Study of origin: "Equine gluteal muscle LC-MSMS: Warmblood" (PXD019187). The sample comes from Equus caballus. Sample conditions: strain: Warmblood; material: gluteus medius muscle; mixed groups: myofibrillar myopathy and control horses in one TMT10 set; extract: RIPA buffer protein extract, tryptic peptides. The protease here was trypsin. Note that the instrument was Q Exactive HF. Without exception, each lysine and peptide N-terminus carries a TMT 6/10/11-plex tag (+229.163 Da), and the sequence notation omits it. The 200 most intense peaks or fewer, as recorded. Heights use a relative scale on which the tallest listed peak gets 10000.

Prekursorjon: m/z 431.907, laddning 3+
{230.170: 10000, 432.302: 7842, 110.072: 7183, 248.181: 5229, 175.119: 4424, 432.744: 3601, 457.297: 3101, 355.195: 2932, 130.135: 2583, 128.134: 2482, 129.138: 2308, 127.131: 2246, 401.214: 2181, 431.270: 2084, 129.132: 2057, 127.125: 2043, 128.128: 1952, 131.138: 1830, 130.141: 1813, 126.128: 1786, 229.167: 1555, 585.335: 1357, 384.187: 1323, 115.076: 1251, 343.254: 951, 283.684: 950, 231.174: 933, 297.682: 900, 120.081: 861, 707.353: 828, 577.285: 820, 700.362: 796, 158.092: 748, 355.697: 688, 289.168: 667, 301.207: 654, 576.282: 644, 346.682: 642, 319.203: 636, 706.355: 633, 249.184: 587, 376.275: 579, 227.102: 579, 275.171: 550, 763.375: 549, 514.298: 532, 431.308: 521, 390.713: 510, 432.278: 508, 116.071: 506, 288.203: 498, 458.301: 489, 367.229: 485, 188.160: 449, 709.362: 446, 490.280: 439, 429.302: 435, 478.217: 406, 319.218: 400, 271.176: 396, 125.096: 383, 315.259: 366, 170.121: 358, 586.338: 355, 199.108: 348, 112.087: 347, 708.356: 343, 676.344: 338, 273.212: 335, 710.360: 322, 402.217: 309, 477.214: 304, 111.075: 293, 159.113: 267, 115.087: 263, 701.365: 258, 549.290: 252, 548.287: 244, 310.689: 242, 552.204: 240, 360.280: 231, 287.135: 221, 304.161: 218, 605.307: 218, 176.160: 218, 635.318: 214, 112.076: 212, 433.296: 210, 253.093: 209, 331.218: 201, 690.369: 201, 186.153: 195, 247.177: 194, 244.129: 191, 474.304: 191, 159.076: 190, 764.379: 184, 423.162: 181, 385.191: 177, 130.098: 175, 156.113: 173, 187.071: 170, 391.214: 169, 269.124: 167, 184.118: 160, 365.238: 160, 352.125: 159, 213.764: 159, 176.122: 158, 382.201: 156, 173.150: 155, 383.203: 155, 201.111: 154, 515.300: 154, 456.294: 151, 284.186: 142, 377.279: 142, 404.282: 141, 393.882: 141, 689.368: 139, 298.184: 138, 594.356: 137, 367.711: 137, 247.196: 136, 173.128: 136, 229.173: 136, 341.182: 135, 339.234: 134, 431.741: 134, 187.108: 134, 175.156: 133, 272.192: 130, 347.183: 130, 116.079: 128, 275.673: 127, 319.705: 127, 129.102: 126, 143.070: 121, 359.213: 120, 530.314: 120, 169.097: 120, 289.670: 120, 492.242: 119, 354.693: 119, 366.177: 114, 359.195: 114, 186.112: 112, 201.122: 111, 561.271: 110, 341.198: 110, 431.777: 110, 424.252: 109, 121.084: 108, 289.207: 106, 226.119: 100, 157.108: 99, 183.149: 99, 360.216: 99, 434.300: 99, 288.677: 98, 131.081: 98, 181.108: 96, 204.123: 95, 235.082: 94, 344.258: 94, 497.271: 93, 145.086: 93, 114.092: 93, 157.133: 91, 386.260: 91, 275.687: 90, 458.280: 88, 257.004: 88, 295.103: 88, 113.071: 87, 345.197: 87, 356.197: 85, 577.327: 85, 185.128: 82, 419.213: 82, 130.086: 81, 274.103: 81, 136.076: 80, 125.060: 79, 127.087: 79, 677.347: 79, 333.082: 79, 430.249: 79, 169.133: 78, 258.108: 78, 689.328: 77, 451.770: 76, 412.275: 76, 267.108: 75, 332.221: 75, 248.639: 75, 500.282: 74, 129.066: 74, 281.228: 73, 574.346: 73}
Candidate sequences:
* LNHDALPER: confident
Modified residues: only the fixed ones
Elemental formula: C53[13C]4H93N16[15N]O17
Protein match: Alpha-mannosidase (MAN2A2, A0A9L0T8V4)
Protein positions: 685-693
Neutral mass: 1292.699 Da
Residues whose order the peaks leave open: none
Ions assigned: {"230.170": "whole tag", "110.072": "Imm-H", "175.119": "y1+", "457.297": "b2+", "355.195": "b4++", "130.135": "reporter", "128.134": "reporter", "129.138": "reporter", "127.131": "reporter", "401.214": "y3+", "129.132": "reporter", "127.125": "reporter", "128.128": "reporter", "131.138": "reporter", "130.141": "reporter", "126.128": "reporter", "585.335": "y5+", "384.187": "y3-NH3+", "343.254": "b1+", "231.174": "whole tag 13C", "297.682": "b3++", "700.362": "y6+", "158.092": "y1-NH3+", "355.697": "b4++ 13C", "289.168": "b3-NH3++", "346.682": "b4-NH3++", "227.102": "PE internal", "514.298": "y4+", "390.713": "b5++", "458.301": "b2+ 13C", "429.302": "a2+", "315.259": "a1+", "586.338": "y5+ 13C", "199.108": "PE-CO internal", "112.087": "Imm-R-NH3", "402.217": "y3+ 13C", "111.075": "Imm-H 13C", "701.365": "y6+ 13C", "287.135": "y2-NH3+", "304.161": "y2+", "253.093": "HD internal", "159.076": "DA-CO internal", "385.191": "y3-NH3+ 13C", "187.071": "DA internal", "391.214": "b5++ 13C", "176.122": "y1+ 13C", "382.201": "b5-NH3++", "383.203": "y3-H2O+", "201.111": "y3++", "515.300": "y4+ 13C", "298.184": "b3++ 13C", "594.356": "b3+", "347.183": "b4-NH3++ 13C", "289.670": "b3-NH3++ 13C", "157.108": "y1-H2O+", "288.677": "b3-H2O++", "344.258": "b1+ 13C", "497.271": "y4-NH3+", "157.133": "AL-CO internal", "356.197": "b4++ 13C2", "577.327": "b3-NH3+", "185.128": "AL internal", "419.213": "y7++"}